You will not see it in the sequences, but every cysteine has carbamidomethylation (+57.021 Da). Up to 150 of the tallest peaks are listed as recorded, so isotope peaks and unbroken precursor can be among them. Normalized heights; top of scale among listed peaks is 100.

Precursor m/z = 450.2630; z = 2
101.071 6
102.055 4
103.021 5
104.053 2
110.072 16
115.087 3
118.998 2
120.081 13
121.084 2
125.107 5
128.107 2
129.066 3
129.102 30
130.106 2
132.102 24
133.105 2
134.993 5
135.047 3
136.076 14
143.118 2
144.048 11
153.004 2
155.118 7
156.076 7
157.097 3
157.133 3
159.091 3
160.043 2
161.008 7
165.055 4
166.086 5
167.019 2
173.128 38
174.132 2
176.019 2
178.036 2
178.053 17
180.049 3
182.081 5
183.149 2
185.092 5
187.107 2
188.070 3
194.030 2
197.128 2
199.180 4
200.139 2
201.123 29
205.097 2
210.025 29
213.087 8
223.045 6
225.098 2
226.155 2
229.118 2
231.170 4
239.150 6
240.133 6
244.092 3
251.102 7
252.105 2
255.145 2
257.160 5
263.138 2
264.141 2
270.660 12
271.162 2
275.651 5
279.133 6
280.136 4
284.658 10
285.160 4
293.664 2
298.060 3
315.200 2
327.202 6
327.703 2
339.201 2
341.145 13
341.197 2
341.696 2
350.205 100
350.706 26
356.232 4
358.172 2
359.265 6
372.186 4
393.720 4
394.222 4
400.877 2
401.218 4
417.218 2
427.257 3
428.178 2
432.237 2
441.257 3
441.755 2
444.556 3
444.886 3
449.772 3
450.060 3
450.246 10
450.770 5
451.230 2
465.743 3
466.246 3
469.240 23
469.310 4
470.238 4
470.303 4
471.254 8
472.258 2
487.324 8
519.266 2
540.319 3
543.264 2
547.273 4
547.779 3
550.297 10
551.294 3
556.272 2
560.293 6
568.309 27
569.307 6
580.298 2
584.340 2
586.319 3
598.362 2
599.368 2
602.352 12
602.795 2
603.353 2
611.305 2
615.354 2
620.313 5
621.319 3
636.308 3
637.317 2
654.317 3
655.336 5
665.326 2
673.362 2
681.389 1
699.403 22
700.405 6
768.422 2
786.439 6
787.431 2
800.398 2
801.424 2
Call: LSPDQKVL
Estimated probability: 99%
Modified residues: none
Chemical formula: C40H70N10O13
Calculated mass: 898.5124 Da
Precursor mass error: -1.0 ppm
Matched intensity: 44%
Protein: Hepatic and glial cell adhesion molecule (HEPACAM, Q14CZ8)
Residues the ladder does not order: none
Matched peaks:
ion	m/z
immonium Q	101.071
y1	132.102
y1 isotope	133.105
a2	173.128
a2 isotope	174.132
b2	201.123
y2	231.170
internal PDQ	341.145
y6-H2O++	341.197
y6++	350.205
y6++ isotope	350.706
internal QKV	356.232
y3	359.265
internal DQK	372.186
y7++	393.720
internal SPDQ	428.178
parent-H2O++	441.257
parent-H2O++ isotope	441.755
internal PDQK	469.240
y4-H2O	469.310
internal DQKV	471.254
internal DQKV isotope	472.258
y4	487.324
internal PDQKV	568.309
internal PDQKV isotope	569.307
y5-H2O	584.340
y5	602.352
y5 isotope	603.353
y6-H2O	681.389
y6	699.403
y6 isotope	700.405
b7	768.422
y7	786.439

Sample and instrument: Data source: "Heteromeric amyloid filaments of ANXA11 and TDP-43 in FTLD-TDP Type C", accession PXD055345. The biological material was derived from Homo sapiens. Sarkosyl-insoluble filaments were extracted from cortex of individuals with FTLD-TDP Type C and analysed by chymotryptic peptide mass spectrometry. The aim was to identify the proteins that make up the filaments, including ANXA11 together with TDP-43. Runs are STAGE-tip peptide fractions from two individuals. Peptides were generated by digestion with chymotrypsin. Instrument: Q Exactive Plus; fragmentation: HCD.